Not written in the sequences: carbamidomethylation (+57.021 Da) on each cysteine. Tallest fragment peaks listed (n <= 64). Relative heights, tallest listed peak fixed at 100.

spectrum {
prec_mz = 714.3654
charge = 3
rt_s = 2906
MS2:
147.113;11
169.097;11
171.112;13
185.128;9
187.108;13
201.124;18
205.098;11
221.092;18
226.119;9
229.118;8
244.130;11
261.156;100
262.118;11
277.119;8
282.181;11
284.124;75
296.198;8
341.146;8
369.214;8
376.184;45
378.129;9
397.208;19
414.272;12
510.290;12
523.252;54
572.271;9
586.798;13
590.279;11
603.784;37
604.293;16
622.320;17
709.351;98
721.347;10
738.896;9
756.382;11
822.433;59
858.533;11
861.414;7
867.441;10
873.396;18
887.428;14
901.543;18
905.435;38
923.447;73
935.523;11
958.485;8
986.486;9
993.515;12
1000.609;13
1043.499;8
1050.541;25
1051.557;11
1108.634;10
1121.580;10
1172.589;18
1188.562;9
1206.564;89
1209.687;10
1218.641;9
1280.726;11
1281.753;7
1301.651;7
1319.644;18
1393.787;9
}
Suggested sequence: YGLGSKDTTPADIISVFN(deam)NK
How sure: 0.95
Alternatives: none in contention
Modifications: deamidation on N18; Chemical formula: C95H149N23O33; Theoretical neutral mass: 2140.0688 Da; Precursor mass error: +2.6 ppm; Explained intensity: 72%; Cleavages seen: 13 of 19; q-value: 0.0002; Order not fixed by the main ion series: Y1-G2, L3-D7
Interpreted peaks: 261.16 y2; 709.35 y6; 1206.56 b12; 284.12 int. PAD; 923.45 b9; 822.43 y7; 523.25 y4; 376.18 y3; 905.44 b9-H2O; 603.78 b12++; 1050.54 y9; 397.21 int. PADI; 1319.64 b13; 201.12 int. IS; 221.09 b2; 622.32 y5; 187.11 int. SV; 171.11 int. GL; 510.29 int. PADII; 244.13 y2-NH3; 147.11 y1; 169.10 int. PA; 935.52 y8; 867.44 y16-NH3++; 721.35 b7; 1121.58 y10; 1188.56 b12-H2O; 1218.64 y11; 229.12 int. DI; 1301.65 b13-H2O

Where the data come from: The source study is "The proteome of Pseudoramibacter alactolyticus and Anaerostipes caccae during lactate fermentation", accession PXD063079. Species in the dataset: Anaerostipes caccae and Pseudoramibacter alactolyticus. Recorded for this sample: material: cells; time: mid-exponential phase. Digest: trypsin. How were the spectra acquired? On Q Exactive, using HCD.